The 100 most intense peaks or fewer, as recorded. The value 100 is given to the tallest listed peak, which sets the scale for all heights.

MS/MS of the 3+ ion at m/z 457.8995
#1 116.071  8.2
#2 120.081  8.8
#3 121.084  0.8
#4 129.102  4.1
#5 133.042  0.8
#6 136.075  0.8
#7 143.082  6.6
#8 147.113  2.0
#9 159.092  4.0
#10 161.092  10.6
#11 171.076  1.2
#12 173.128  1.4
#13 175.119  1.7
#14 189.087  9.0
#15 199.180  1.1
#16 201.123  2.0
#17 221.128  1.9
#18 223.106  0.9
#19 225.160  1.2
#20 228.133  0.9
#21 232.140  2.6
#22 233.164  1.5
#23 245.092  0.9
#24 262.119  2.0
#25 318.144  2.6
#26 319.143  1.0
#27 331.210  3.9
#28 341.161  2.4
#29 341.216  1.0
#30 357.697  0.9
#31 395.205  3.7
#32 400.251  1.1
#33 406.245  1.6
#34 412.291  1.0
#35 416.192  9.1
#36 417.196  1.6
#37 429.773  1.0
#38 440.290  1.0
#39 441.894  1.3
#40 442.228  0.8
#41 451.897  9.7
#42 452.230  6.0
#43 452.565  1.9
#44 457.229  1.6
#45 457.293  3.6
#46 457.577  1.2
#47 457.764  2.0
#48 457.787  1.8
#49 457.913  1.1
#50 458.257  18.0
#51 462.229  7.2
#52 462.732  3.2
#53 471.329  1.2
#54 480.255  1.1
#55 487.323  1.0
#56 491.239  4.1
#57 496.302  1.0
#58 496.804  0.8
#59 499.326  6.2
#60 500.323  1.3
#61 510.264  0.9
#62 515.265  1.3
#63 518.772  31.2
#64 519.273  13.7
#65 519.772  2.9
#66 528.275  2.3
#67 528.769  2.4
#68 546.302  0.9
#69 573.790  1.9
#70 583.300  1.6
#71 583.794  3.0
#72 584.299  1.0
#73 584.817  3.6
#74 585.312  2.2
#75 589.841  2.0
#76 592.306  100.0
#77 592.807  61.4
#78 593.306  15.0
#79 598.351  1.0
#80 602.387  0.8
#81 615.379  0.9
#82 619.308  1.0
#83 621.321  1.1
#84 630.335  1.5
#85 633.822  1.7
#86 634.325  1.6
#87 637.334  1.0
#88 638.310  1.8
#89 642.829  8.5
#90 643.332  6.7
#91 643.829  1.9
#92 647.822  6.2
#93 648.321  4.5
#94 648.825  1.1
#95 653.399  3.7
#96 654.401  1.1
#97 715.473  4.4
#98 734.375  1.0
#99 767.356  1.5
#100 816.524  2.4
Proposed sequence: STFLREFC[Carbamidomethyl]VGR
Est. probability: 99%
PTMs: carbamidomethylation on C8
Matched intensity: 68%
Observed mass: 1370.677 Da
Peak labels: imm F 120.081 | imm F 13C 121.084 | imm C(cam) 133.042 | a2 161.092 | b2-H2O 171.076 | y1 175.119 | b2 189.087 | y2 232.140 | b3-H2O 318.144 | y3 331.210 | y9^3 395.205 | prec-H2O^3 451.897 | prec-H2O^3 13C 452.230 | prec-H2O^3 13C2 452.565 | y7^2 462.229 | y7^2 13C 462.732 | y4 491.239 | y8^2 518.772 | y8^2 13C 519.273 | y8^2 13C2 519.772 | int(FLRE) 546.302 | y9-H2O^2 583.300 | y9-NH3^2 583.794 | y9-NH3^2 13C 584.299 | y9^2 592.306 | y9^2 13C 592.807 | y9^2 13C2 593.306 | y10-H2O^2 633.822 | y10-H2O^2 13C 634.325 | y5 638.310 | y10^2 642.829 | y10^2 13C 643.332 | y10^2 13C2 643.829 | y6 767.356

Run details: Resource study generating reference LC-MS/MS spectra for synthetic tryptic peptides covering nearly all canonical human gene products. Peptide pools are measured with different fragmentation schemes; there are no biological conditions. Sample conditions: run type: standard. Fragmented by HCD. Origin: chemical peptide synthesis.